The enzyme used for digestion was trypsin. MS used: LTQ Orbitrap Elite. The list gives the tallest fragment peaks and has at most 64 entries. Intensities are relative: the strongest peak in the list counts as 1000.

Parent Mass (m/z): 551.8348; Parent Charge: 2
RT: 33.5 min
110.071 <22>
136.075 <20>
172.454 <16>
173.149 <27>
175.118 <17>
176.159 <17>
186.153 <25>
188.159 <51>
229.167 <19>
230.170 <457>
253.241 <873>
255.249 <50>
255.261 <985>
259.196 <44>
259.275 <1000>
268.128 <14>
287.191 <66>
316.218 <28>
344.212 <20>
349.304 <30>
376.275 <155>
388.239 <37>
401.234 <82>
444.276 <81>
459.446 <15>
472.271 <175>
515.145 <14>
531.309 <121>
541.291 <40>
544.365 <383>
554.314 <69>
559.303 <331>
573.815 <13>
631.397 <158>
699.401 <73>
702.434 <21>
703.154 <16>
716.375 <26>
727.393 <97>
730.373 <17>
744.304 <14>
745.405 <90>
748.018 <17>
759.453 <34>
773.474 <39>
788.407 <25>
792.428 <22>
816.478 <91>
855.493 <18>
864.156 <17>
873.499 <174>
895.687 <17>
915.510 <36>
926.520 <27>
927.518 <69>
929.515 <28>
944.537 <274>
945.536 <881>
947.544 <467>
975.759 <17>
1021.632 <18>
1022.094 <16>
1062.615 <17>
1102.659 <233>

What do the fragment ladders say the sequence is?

The precursor appears at m/z 551.8348 with charge 2+; its neutral mass is 1101.655 Da.

With water plus a proton (19.018) as the starting point, the y ladder from the C-terminus reads:
y1 376.275: +357.257 = K(+229.16)
y3 544.365: +168.090 = a gap that may be A + P (this step gives no order)
y4 631.397: +87.032 = S
y5 702.434: +71.037 = A
y6 759.453: +57.019 = G
y7 816.478: +57.025 = G
Last y ion to whole peptide (MH+): 286.18 = G with the terminal +229.16

b series, reading in from the N-terminus, initial value a proton (1.007):
b1 287.191: +286.184 = G with the terminal +229.16
b2 344.212: +57.021 = G
b3 401.234: +57.022 = G
b4 472.271: +71.037 = A
b5 559.303: +87.032 = S
b7 727.393: +168.090 = a gap that may be A + P (this step gives no order)
Taking water and the last b ion from MH+ leaves 357.26 = K(+229.16)

Partial sequence: [TMT6plex]-GGGAS[168.090]K[TMT6plex].

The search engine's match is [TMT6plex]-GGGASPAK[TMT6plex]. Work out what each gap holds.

168.090: PA, 168.090 by calculation
Total: 1101.655 Da calculated, 1101.655 Da from the precursor.

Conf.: high
Fragment assignments:
ion	m/z
intact tag	230.17
y3	544.37
b5	559.30
precursor	1102.66
b4	472.27
y4	631.40
y1	376.28
a5	531.31
b7	727.39
y7	816.48
b3	401.23
a4	444.28
a7	699.40
b1	287.19
a1	259.20
b5-H2O	541.29
y6	759.45
a2	316.22
y5	702.43
b2	344.21